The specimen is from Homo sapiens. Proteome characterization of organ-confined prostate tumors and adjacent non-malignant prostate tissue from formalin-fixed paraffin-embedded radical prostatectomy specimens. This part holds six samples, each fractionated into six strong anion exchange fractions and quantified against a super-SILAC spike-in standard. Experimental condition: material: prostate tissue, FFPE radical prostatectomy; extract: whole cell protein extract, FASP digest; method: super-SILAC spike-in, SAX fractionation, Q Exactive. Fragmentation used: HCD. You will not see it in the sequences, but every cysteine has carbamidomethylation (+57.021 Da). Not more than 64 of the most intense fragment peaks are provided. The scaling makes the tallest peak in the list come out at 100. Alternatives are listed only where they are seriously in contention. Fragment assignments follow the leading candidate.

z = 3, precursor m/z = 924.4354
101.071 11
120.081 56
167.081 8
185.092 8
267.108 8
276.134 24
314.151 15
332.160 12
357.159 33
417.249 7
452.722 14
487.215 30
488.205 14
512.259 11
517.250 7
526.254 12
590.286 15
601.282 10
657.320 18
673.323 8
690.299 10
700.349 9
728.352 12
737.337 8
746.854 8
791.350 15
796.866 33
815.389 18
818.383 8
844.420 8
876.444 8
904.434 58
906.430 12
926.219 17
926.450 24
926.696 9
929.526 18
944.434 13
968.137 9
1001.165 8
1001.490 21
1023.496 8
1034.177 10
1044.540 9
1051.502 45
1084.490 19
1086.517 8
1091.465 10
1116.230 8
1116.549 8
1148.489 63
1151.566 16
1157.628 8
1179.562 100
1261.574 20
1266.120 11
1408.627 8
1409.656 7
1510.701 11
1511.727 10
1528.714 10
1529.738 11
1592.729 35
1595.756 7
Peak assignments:
- 487.22: y4
- 657.32: y6 +GI
- 728.35: y7 +A
- 815.39: y8 +S
- 944.43: y9 +E
- 1091.47: y10 +M(ox)
- 1148.49: y11 +G
- 1261.57: y12 +I
- 1408.63: y13 +F
- 1592.73: y15 +PS
- 796.87: y15^2
- 690.30: b5
- 791.35: b6 +T
- 904.43: b7 +L
- 452.72: b7^2
- 1051.50: b8 +F
- 526.25: b8^2
- 1179.56: b9 +Q
- 590.29: b9^2
- 1510.70: b12 +PSF
- 1084.49: y11-CH4SO
- 517.25: b8-H2O^2
- 673.32: b11-H2O^2
- 746.85: b12-H2O^2
- 876.44: a7
- 1151.57: a9
- 167.08: internal PS-H2O
- 185.09: internal PS
- 267.11: internal HE
- 276.13: internal FQ
- 314.15: internal PSF-H2O
- 332.16: internal PSF
- 101.07: immonium Q
- 120.08: immonium F
Matches:
  FRCPETLFQPSFIGM(ox)ESAGIHETT (99%)
Modified residues: oxidation on M15
Formula: C122H183N31O39S2
Calculated mass: 2770.2731 Da
Neutral mass: 2770.284 Da
Residues the ladder does not order: F1-E5, P10-S11, G19-I20, H21-T24